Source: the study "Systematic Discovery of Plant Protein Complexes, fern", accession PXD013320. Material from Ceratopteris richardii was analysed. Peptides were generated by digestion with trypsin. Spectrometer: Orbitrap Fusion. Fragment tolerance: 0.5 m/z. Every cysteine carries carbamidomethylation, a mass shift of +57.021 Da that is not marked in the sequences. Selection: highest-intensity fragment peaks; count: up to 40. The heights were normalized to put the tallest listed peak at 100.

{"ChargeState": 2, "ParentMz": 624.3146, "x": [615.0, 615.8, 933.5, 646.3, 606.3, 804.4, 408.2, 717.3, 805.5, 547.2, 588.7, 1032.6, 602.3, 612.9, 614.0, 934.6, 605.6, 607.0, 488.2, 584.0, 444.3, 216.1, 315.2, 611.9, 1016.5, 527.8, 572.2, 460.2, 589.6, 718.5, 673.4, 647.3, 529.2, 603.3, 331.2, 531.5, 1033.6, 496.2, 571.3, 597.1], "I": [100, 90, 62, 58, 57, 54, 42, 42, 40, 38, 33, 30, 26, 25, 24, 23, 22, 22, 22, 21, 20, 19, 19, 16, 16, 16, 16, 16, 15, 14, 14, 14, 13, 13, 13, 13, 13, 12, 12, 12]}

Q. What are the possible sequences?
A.
- TNVESGLSEVGR, probability 0.99

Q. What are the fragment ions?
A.
m/z 216.1: b2
m/z 315.2: b3
m/z 331.2: y3
m/z 444.3: b4
m/z 460.2: y4
m/z 529.2: y5-H2O
m/z 547.2: y5
m/z 571.3: b6-NH3
m/z 615.0: prec-H2O 2+
m/z 717.3: y7
m/z 718.5: y7 M+1
m/z 804.4: y8
m/z 933.5: y9
m/z 934.6: y9 M+1
m/z 1016.5: b10
m/z 1032.6: y10
m/z 1033.6: y10 M+1

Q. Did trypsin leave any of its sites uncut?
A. None were missed.

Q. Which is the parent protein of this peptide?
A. Phosphoglycerate mutase family protein (KP509_12G076600, A0A8T2TTJ8), residues 192 to 203.

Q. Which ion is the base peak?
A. The peak at m/z 615.0 belongs to prec-H2O 2+, i.e. the whole peptide after loss of water.